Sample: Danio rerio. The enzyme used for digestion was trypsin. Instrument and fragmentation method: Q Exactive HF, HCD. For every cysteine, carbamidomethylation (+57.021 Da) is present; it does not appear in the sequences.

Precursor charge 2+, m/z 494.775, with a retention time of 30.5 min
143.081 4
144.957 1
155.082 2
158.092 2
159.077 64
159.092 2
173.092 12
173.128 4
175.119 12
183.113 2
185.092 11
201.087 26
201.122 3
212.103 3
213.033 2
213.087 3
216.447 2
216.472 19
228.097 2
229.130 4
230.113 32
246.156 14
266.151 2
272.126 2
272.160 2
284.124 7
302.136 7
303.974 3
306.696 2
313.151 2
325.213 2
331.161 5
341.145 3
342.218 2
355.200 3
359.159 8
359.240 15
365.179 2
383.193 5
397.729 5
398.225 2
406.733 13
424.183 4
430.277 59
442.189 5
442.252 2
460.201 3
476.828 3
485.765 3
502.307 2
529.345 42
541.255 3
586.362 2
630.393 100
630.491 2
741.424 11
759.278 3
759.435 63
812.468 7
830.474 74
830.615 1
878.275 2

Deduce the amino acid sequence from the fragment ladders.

Precursor m/z 494.775, charge 2+, neutral mass 987.535 Da.

y series (read from the C-terminus; start 19.018, water plus a proton):
y1 175.119: +156.101 = R
y2 246.156: +71.037 = A
y3 359.240: +113.084 = L/I
y4 430.277: +71.037 = A
y5 529.345: +99.068 = V
y6 630.393: +101.048 = T
y7 759.435: +129.042 = E
y8 830.474: +71.039 = A
MH+ - last y ion: 158.07 = possibly A + S, or G + T (order not shown)

b series read N-terminus first; origin at a proton (1.007):
b2 159.077: +158.070 = possibly A + S, or G + T (order not shown)
b3 230.113: +71.036 = A
b4 359.159: +129.046 = E
b5 460.201: +101.042 = T

Putting the steps together: <gap 158.070>AETVALAR. This is not a full sequence. L stands for leucine or isoleucine, which have the same mass.

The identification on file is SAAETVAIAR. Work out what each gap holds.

- SA: calculated 158.069, observed 158.070
Calculated mass 987.535 Da; observed 987.535 Da.

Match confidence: confident
What each peak is: 143.081 is internal-AA, 158.092 is y_1-NH3, 159.077 is b_2, 173.092 is internal-AE-CO, 173.128 is internal-TV-CO, 175.119 is y_1, 183.113 is internal-TV-H2O, 201.087 is internal-AE, 201.122 is internal-TV, 212.103 is b_3-H2O, 229.130 is y_2-NH3, 230.113 is b_3, 246.156 is y_2, 272.126 is internal-AAE, 272.160 is internal-TVA, 284.124 is internal-AET-H2O, 302.136 is internal-AET, 306.696 is y_6-H2O(2+), 331.161 is a_4, 341.145 is b_4-H2O, 342.218 is y_3-NH3, 359.159 is b_4, 359.240 is y_3, 406.733 is y_8-H2O(2+), 430.277 is y_4, 442.189 is b_5-H2O, 442.252 is y_9-H2O(2+), 460.201 is b_5, 485.765 is p-H2O(2+), 529.345 is y_5, 630.393 is y_6, 741.424 is y_7-H2O, 759.435 is y_7, 812.468 is y_8-H2O, 830.474 is y_8